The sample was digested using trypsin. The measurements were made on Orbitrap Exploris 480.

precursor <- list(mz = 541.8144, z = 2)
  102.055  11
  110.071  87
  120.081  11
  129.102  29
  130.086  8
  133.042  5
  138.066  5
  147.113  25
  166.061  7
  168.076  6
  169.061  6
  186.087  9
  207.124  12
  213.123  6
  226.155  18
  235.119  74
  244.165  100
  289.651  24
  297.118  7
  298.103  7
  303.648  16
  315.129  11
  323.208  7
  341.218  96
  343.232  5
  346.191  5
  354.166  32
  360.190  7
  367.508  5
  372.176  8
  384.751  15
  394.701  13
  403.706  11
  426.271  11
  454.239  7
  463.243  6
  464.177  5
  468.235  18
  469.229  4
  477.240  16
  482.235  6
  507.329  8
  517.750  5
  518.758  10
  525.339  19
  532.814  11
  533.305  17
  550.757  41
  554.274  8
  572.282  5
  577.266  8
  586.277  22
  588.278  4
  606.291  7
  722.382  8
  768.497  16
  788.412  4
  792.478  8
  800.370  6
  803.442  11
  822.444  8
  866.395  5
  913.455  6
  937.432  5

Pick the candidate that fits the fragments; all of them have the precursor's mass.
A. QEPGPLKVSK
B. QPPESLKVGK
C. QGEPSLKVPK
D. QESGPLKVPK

Candidate C. Matched b and y ion counts: 1 for A, 1 for B, 7 for C and 3 for D.

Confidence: 0.99
Fragment ions: 102.06 = Imm-E, 129.10 = y1-H2O, 130.09 = y1-NH3, 147.11 = y1, 168.08 = b2-H2O, 169.06 = b2-NH3, 186.09 = b2, 226.16 = y2-H2O, 244.17 = y2, 297.12 = b3-H2O, 298.10 = b3-NH3, 315.13 = b3, 343.23 = y3, 384.75 = y7++, 426.27 = int(PSLK), 525.34 = int(PSLKV), 533.31 = precursor-NH3++, 722.38 = b7-H2O, 768.50 = y7